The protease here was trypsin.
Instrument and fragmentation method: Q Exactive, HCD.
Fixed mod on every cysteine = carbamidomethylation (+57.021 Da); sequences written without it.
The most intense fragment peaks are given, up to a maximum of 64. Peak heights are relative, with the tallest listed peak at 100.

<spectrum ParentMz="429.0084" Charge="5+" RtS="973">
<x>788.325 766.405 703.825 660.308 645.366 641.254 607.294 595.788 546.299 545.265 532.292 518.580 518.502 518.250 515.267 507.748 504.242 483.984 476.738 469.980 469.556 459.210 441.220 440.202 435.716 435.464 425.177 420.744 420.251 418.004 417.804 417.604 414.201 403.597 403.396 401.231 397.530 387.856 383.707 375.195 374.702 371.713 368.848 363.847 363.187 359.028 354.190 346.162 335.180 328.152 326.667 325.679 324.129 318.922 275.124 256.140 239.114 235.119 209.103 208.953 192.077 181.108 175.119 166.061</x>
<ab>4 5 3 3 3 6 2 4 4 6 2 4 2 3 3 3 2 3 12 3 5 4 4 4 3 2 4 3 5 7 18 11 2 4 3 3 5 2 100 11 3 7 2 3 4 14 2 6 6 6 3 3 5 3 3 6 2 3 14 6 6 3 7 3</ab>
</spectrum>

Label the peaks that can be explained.
175.119 = y1 | 532.292 = y4 | 335.180 = y5++ | 766.405 = y6 | 383.707 = y6++ | 256.140 = y6+++ | 441.220 = y7++ | 476.738 = y8++ | 545.265 = y9++ | 363.847 = y9+++ | 595.788 = y10++ | 397.530 = y10+++ | 660.308 = y11++ | 703.825 = y12++ | 469.556 = y12+++ | 518.580 = y13+++ | 209.103 = b2 | 346.162 = b3 | 459.210 = b11+++ | 515.267 = y4-NH3 | 326.667 = y5-NH3++ | 374.702 = y6-H2O++ | 375.195 = y6-NH3++ | 328.152 = b3-H2O | 181.108 = a2 | 235.119 = int. PH | 239.114 = int. TH | 275.124 = int. HH | 324.129 = int. HAD | 425.177 = int. THAD

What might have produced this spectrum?
AHHK(gg)FSETHADPHNSRR (confident)

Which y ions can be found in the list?
y1, y4, y5, y6, y7, y8, y9, y10, y11, y12 and y13.

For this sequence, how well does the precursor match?
The m/z should be 429.0085 in theory, so the error is -0.1 ppm.